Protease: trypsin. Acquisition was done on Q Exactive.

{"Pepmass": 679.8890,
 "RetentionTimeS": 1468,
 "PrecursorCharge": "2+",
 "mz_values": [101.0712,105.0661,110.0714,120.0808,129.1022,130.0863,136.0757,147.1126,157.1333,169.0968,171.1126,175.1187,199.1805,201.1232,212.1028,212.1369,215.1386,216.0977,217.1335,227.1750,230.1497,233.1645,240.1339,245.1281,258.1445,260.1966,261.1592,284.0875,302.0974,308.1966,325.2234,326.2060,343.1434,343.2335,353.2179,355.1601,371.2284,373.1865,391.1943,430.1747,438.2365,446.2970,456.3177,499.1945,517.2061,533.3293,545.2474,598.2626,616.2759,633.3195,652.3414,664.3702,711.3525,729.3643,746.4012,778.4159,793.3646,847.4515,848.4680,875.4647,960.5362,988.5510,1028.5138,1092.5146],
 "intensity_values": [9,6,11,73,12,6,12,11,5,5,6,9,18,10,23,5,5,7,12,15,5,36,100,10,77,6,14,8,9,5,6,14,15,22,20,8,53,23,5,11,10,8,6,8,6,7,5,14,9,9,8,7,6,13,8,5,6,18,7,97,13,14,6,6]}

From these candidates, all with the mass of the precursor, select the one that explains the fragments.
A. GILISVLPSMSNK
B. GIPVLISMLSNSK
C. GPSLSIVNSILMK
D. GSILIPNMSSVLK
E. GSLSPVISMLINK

Choice D (GSILIPNMSSVLK).

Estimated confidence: almost certain
Peak annotations: b3-18 = 240.1339 | y8 = 875.4647 | b3 = 258.1445 | b4 = 371.2284 | internal-PN = 212.1028 | a4 = 343.2335 | b4-18 = 353.2179 | internal-IL-28 = 199.1805 | internal-IL = 227.1750 | internal-PNM = 343.1434 | y9 = 988.5510 | y1-18 = 129.1022 | internal-PNMS = 430.1747 | y1 = 147.1126 | y8^2+ = 438.2365 | internal-SI = 201.1232 | internal-PNMSSV = 616.2759 | y4 = 446.2970 | y5 = 533.3293 | y6 = 664.3702 | y2 = 260.1966 | internal-PNMSS = 517.2061 | y1-17 = 130.0863 | a3 = 230.1497 | y7 = 778.4159
Likely co-fragmented peptide: EGDVLTLLESER, 2+, precursor 680.85. Ions: y1 = 175.1187 | b3 = 302.0974 | y3 = 391.1943 | y5 = 633.3195 | y6 = 746.4012 | y7 = 847.4515 | y8 = 960.5362